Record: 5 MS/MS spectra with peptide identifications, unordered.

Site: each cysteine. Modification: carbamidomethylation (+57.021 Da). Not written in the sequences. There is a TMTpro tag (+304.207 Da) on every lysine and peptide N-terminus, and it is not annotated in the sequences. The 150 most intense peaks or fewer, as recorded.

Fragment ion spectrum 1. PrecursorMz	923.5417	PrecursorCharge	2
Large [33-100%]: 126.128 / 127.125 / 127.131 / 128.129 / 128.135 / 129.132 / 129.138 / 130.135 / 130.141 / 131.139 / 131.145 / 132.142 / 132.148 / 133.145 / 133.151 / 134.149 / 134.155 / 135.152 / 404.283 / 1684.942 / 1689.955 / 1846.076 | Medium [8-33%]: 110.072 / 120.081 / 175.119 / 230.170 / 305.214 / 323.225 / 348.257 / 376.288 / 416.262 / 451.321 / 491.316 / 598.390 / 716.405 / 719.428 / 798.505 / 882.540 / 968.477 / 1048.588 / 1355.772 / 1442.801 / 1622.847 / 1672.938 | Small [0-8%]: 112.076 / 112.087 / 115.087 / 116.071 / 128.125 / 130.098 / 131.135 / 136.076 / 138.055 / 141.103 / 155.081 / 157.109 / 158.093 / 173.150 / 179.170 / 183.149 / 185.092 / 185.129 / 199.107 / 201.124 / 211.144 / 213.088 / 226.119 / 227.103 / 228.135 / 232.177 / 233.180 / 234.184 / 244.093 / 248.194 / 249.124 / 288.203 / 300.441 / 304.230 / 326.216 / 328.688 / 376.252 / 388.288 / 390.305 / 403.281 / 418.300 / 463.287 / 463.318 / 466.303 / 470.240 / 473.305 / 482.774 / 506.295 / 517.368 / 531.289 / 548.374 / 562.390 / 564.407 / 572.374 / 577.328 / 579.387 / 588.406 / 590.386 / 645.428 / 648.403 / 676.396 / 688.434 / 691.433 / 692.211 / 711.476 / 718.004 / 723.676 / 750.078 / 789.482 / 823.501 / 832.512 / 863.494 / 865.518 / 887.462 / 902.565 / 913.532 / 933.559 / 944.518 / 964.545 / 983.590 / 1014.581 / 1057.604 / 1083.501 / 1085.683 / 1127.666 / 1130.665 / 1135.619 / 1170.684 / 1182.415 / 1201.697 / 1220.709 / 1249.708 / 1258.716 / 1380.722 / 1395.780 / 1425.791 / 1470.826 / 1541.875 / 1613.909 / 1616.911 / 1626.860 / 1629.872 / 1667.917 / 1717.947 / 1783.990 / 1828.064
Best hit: ASNVILLDLSGNGLR (prob. 90%)
Monoisotopic mass: 1845.0645 Da; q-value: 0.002; Protein: Leucine-rich repeat-containing protein 25 (LRRC25, Q8N386); Location: 60-74
Peak identities: 175.119 y1 +R | 288.203 y2 +L | 716.405 y7 | 944.518 y9 +LD | 1057.604 y10 +L | 1170.684 y11 +I | 1470.826 y14 +SNV | 376.252 b1 +A | 463.287 b2 +S | 577.328 b3 +N | 676.396 b4 +V | 789.482 b5 +I | 902.565 b6 +L | 1130.665 b8 +LD | 157.109 y1-H2O | 158.093 y1-NH3 | 348.257 a1 | 648.403 a4 | 1846.076 parent | 112.087 R-NH3 immonium | 305.214 intact tag | 126.128 tag reporter | 127.125 tag reporter | 127.131 tag reporter | 128.125 tag reporter | 128.129 tag reporter | 128.135 tag reporter | 129.132 tag reporter | 129.138 tag reporter | 130.135 tag reporter | 130.141 tag reporter | 131.135 tag reporter | 131.139 tag reporter | 131.145 tag reporter | 132.142 tag reporter | 132.148 tag reporter | 133.145 tag reporter | 133.151 tag reporter | 134.149 tag reporter | 134.155 tag reporter | 135.152 tag reporter

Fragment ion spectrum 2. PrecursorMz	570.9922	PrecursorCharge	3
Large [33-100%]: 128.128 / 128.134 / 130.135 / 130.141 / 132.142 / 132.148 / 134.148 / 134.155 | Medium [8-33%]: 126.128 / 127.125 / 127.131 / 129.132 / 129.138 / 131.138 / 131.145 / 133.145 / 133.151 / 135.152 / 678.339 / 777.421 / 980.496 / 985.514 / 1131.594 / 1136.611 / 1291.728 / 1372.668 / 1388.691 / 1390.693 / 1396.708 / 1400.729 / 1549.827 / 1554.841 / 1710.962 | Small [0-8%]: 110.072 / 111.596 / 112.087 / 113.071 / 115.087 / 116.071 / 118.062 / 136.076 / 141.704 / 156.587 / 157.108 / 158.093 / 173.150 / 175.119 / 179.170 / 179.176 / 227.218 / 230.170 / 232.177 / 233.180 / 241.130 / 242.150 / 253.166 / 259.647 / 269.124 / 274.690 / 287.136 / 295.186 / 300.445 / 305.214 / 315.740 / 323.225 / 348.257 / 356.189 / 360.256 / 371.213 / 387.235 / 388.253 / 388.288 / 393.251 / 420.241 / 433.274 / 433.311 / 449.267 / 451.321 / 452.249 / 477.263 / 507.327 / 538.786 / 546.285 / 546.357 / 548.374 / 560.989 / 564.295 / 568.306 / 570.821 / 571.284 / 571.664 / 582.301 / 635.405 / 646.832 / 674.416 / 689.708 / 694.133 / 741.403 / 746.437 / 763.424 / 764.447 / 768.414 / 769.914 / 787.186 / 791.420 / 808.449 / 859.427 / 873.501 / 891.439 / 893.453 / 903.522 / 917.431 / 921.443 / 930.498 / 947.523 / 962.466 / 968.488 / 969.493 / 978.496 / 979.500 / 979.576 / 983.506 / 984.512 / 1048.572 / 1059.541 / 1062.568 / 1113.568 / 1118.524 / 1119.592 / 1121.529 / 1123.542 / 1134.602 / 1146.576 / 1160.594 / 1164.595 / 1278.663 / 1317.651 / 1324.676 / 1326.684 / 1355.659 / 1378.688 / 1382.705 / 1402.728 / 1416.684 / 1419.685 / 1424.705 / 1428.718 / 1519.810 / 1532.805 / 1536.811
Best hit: DGSNIRESPK (prob. 90%)
Monoisotopic mass: 1709.9557 Da; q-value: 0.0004; Protein: Titin (TTN, Q8WZ42); Location: 12081-12090
Peak identities: 451.321 y1 +K | 548.374 y2 +P | 274.690 y2++ | 635.405 y3 +S | 764.447 y4 +E | 1291.728 y9 | 420.241 b1 +D | 477.263 b2 +G | 564.295 b3 +S | 678.339 b4 +N | 791.420 b5 +I | 947.523 b6 +R | 538.786 b7++ +E | 582.301 b8++ +S | 433.311 y1-H2O | 746.437 y4-H2O | 903.522 y5-NH3 | 546.285 b3-H2O | 930.498 b6-NH3 | 1059.541 b7-NH3 | 1146.576 b8-NH3 | 449.267 a2 | 763.424 a5 | 1710.962 parent | 112.087 R-NH3 immonium | 305.214 intact tag | 126.128 tag reporter | 127.125 tag reporter | 127.131 tag reporter | 128.128 tag reporter | 128.134 tag reporter | 129.132 tag reporter | 129.138 tag reporter | 130.135 tag reporter | 130.141 tag reporter | 131.138 tag reporter | 131.145 tag reporter | 132.142 tag reporter | 132.148 tag reporter | 133.145 tag reporter | 133.151 tag reporter | 134.148 tag reporter | 134.155 tag reporter | 135.152 tag reporter

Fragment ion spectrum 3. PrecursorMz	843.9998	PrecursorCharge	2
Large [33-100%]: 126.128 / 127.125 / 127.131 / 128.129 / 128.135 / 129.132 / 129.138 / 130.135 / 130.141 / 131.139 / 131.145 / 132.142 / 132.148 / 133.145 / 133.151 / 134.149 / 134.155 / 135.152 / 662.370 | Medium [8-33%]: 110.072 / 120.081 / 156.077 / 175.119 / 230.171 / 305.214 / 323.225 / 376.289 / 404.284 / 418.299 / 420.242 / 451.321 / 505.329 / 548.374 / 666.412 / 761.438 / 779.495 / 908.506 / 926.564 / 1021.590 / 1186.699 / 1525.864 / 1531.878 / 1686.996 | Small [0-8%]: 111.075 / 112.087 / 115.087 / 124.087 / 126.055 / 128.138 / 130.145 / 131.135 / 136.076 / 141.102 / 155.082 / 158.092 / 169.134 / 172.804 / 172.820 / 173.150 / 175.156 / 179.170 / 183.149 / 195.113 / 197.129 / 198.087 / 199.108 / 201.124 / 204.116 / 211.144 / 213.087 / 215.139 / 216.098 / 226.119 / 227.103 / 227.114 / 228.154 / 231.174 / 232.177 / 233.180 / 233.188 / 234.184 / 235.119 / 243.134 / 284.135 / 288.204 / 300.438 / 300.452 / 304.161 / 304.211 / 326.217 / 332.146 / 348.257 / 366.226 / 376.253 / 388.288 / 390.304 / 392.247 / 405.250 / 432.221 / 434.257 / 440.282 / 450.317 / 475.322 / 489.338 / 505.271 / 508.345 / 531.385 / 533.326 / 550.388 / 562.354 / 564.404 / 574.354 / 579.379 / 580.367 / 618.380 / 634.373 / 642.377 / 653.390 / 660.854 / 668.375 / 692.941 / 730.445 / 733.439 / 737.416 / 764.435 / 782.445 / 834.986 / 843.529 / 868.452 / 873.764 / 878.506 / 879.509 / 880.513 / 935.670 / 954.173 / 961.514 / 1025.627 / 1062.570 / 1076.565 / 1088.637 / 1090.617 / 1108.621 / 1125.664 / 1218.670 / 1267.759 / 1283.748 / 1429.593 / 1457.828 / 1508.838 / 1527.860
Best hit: DLEVFLSQK (prob. 99%)
Monoisotopic mass: 1685.9849 Da; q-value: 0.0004; Protein: GRIP and coiled-coil domain-containing protein 2 (GCC2, Q8IWJ2); Location: 707-715
Peak identities: 451.321 y1 +K | 579.379 y2 +Q | 666.412 y3 +S | 779.495 y4 +L | 926.564 y5 +F | 1025.627 y6 +V | 1267.759 y8 +LE | 420.242 b1 +D | 533.326 b2 +L | 662.370 b3 +E | 761.438 b4 +V | 908.506 b5 +F | 1021.590 b6 +L | 1108.621 b7 +S | 562.354 y2-NH3 | 1090.617 b7-H2O | 1218.670 b8-H2O | 392.247 a1 | 505.329 a2 | 733.439 a4 | 880.513 a5 | 1686.996 parent | 120.081 F immonium | 305.214 intact tag | 126.128 tag reporter | 127.125 tag reporter | 127.131 tag reporter | 128.129 tag reporter | 128.135 tag reporter | 128.138 tag reporter | 129.132 tag reporter | 129.138 tag reporter | 130.135 tag reporter | 130.141 tag reporter | 130.145 tag reporter | 131.135 tag reporter | 131.139 tag reporter | 131.145 tag reporter | 132.142 tag reporter | 132.148 tag reporter | 133.145 tag reporter | 133.151 tag reporter | 134.149 tag reporter | 134.155 tag reporter | 135.152 tag reporter

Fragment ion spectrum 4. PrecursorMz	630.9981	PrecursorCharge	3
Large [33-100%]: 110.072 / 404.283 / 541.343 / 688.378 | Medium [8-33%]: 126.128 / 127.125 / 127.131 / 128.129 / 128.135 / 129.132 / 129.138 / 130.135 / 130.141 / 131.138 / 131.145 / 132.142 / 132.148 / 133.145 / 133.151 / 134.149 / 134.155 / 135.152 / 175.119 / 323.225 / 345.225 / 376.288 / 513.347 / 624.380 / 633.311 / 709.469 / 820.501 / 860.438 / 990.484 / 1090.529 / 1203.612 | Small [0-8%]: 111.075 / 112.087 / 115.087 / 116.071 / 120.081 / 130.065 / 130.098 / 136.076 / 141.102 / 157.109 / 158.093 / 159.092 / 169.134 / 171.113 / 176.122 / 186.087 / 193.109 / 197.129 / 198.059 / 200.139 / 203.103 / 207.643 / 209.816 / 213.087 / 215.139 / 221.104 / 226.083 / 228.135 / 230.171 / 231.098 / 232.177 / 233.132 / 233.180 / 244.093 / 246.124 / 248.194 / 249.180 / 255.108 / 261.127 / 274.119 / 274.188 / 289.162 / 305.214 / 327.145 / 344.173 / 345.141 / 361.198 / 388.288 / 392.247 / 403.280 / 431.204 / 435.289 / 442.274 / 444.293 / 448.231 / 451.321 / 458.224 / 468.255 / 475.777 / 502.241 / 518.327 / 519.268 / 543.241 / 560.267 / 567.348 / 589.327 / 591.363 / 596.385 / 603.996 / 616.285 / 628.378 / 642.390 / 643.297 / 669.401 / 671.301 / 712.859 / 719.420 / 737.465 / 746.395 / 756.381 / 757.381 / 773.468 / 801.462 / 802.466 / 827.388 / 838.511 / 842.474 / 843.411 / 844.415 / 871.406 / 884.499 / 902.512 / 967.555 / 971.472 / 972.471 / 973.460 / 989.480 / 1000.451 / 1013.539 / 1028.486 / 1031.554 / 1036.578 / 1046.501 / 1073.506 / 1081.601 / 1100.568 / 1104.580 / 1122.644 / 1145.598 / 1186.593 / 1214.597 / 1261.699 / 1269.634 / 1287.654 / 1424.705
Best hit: VHM(+15.99)ITENINASWR (prob. 99%)
Monoisotopic mass: 1889.9743 Da; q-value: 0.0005; Protein: Dystrophin (DMD, P11532); Location: 2659-2671
Peak identities: 175.119 y1 +R | 361.198 y2 +W | 448.231 y3 +S | 519.268 y4 +A | 633.311 y5 +N | 746.395 y6 +I | 860.438 y7 +N | 989.480 y8 +E | 1090.529 y9 +T | 1203.612 y10 +I | 404.283 b1 +V | 541.343 b2 +H | 688.378 b3 +M(+15.99) | 801.462 b4 +I | 902.512 b5 +T | 1031.554 b6 +E | 1145.598 b7 +N | 157.109 y1-H2O | 158.093 y1-NH3 | 344.173 y2-NH3 | 431.204 y3-NH3 | 502.241 y4-NH3 | 616.285 y5-NH3 | 843.411 y7-NH3 | 971.472 y8-H2O | 1073.506 y9-NH3 | 1186.593 y10-NH3 | 624.380 b3-CH4SO | 737.465 b4-CH4SO | 838.511 b5-CH4SO | 884.499 b5-H2O | 967.555 b6-CH4SO | 1013.539 b6-H2O | 1081.601 b7-CH4SO | 757.381 b11-NH3++ | 376.288 a1 | 513.347 a2 | 773.468 a4 | 186.087 internal-NA | 197.129 internal-IT-H2O | 200.139 internal-NI-CO | 203.103 internal-TE-CO | 213.087 internal-TE-H2O | 215.139 internal-IT | 226.083 internal-EN-H2O | 228.135 internal-NI | 231.098 internal-TE | 233.132 internal-M(+15.99)I-CO | 244.093 internal-EN | 246.124 internal-SW-CO | 261.127 internal-M(+15.99)I | 274.119 internal-SW | 345.141 internal-TEN | 458.224 internal-ITEN | 110.072 H immonium | 112.087 R-NH3 immonium | 159.092 W immonium | 305.214 intact tag | 126.128 tag reporter | 127.125 tag reporter | 127.131 tag reporter | 128.129 tag reporter | 128.135 tag reporter | 129.132 tag reporter | 129.138 tag reporter | 130.135 tag reporter | 130.141 tag reporter | 131.138 tag reporter | 131.145 tag reporter | 132.142 tag reporter | 132.148 tag reporter | 133.145 tag reporter | 133.151 tag reporter | 134.149 tag reporter | 134.155 tag reporter | 135.152 tag reporter | 111.075 H immonium isotope | 176.122 y1 isotope | 802.466 b4 isotope

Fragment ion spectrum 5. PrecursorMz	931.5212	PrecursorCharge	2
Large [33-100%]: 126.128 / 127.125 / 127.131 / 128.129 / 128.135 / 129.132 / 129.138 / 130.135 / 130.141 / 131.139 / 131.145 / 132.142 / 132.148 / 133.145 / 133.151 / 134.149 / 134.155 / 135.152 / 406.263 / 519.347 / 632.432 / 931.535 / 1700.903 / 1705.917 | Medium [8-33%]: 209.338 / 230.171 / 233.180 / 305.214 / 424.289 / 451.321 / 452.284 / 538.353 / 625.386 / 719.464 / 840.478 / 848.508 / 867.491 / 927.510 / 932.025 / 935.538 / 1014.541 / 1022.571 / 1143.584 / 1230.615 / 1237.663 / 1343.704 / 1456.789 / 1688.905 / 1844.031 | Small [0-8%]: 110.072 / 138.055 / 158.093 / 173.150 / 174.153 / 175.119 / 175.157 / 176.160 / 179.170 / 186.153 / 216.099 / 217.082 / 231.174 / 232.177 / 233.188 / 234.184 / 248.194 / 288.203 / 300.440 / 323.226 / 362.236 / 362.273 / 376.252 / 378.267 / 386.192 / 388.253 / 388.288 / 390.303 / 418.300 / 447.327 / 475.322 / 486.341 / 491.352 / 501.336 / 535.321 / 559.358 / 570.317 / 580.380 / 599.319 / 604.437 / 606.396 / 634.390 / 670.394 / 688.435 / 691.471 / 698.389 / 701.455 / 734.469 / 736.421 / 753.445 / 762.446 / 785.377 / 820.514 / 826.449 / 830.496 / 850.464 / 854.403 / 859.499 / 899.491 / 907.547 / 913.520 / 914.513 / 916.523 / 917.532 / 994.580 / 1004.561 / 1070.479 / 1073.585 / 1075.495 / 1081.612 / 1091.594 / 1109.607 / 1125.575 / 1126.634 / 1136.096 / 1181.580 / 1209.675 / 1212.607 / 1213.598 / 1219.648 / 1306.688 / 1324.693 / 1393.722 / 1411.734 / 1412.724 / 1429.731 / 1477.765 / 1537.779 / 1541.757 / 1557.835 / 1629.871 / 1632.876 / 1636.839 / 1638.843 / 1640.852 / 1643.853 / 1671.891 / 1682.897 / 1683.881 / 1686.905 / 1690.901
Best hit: TLLSESSSQSSK (prob. 99%)
Monoisotopic mass: 1861.0290 Da; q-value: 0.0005; Protein: Ubiquitin carboxyl-terminal hydrolase 24 (USP24, Q9UPU5); Location: 1129-1140
Peak identities: 451.321 y1 +K | 538.353 y2 +S | 625.386 y3 +S | 753.445 y4 +Q | 840.478 y5 +S | 927.510 y6 +S | 1014.541 y7 +S | 1143.584 y8 +E | 1230.615 y9 +S | 1343.704 y10 +L | 1456.789 y11 +L | 406.263 b1 +T | 519.347 b2 +L | 632.432 b3 +L | 719.464 b4 +S | 848.508 b5 +E | 935.538 b6 +S | 1022.571 b7 +S | 1109.607 b8 +S | 1237.663 b9 +Q | 1324.693 b10 +S | 1411.734 b11 +S | 736.421 y4-NH3 | 1125.575 y8-H2O | 1212.607 y9-H2O | 501.336 b2-H2O | 701.455 b4-H2O | 830.496 b5-H2O | 917.532 b6-H2O | 1004.561 b7-H2O | 1091.594 b8-H2O | 1219.648 b9-H2O | 1306.688 b10-H2O | 1393.722 b11-H2O | 378.267 a1 | 491.352 a2 | 604.437 a3 | 691.471 a4 | 820.514 a5 | 907.547 a6 | 994.580 a7 | 1081.612 a8 | 1209.675 a9 | 216.099 internal-SQ | 217.082 internal-SE | 305.214 intact tag | 126.128 tag reporter | 127.125 tag reporter | 127.131 tag reporter | 128.129 tag reporter | 128.135 tag reporter | 129.132 tag reporter | 129.138 tag reporter | 130.135 tag reporter | 130.141 tag reporter | 131.139 tag reporter | 131.145 tag reporter | 132.142 tag reporter | 132.148 tag reporter | 133.145 tag reporter | 133.151 tag reporter | 134.149 tag reporter | 134.155 tag reporter | 135.152 tag reporter

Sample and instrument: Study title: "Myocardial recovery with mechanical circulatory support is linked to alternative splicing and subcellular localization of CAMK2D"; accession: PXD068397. Source species: Homo sapiens. For digestion, trypsin was used. Data acquired on Q Exactive HF-X. Fragment m/z values are singly charged equivalents where a charge could be assigned, and as recorded otherwise.